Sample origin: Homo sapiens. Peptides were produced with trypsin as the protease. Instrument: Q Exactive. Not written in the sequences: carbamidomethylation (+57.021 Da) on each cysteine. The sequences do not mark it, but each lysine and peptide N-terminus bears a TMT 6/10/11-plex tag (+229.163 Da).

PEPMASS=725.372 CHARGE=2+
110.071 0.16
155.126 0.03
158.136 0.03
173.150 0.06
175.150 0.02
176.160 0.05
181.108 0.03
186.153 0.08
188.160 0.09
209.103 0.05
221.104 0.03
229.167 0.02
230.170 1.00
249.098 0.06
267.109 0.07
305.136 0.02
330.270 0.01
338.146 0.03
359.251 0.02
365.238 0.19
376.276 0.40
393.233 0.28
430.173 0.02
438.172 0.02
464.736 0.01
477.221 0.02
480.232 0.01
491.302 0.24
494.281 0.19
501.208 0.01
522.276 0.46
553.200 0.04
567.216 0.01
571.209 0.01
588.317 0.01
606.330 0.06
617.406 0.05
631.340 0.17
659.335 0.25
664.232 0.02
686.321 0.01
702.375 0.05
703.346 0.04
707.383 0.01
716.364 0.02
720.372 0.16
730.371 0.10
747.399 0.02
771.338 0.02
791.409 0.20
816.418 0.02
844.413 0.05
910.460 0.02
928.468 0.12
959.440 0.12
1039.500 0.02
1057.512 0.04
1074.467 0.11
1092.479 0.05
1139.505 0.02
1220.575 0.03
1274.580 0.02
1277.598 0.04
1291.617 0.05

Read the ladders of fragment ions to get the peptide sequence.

The precursor at m/z 725.372, charge 2+, has a neutral mass of 1448.729 Da.

Start at 19.018 (water plus a proton) and follow the y series from the C-terminus:
y1 376.276: +357.258 = K(+229.16)
y2 491.302: +115.026 = D
y3 606.330: +115.028 = D
y4 720.372: +114.042 = N
y5 791.409: +71.037 = A
y6 928.468: +137.059 = H
y7 1057.512: +129.044 = E
What is left from the last y ion to MH+: 392.22 = Y with the terminal +229.16

b ladder (N-terminus first), start = proton (1.007):
b1 393.233: +392.226 = Y with the terminal +229.16
b2 522.276: +129.043 = E
b3 659.335: +137.059 = H
b4 730.371: +71.036 = A
b5 844.413: +114.042 = N
b6 959.440: +115.027 = D
b7 1074.467: +115.027 = D
The whole peptide (MH+ - H2O) lies 357.26 above the last b ion, matching K(+229.16)

Answer: the peptide is YEHANDDK, with calculated mass 1448.730 Da.

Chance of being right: 99%
Annotation:
110.07,immonium H
181.11,HA-CO internal
209.10,HA internal
230.17,cleaved tag
249.10,EH-H2O internal
267.11,EH internal
338.15,EHA internal
359.25,y1-NH3
365.24,a1
376.28,y1
393.23,b1
438.17,HAND internal
464.74,y6++
491.30,y2
494.28,a2
522.28,b2
588.32,y3-H2O
606.33,y3
631.34,a3
659.34,b3
702.38,a4
703.35,y4-NH3
716.36,parent-H2O++
720.37,y4
730.37,b4
791.41,y5
816.42,a5
844.41,b5
910.46,y6-H2O
928.47,y6
959.44,b6
1039.50,y7-H2O
1057.51,y7
1074.47,b7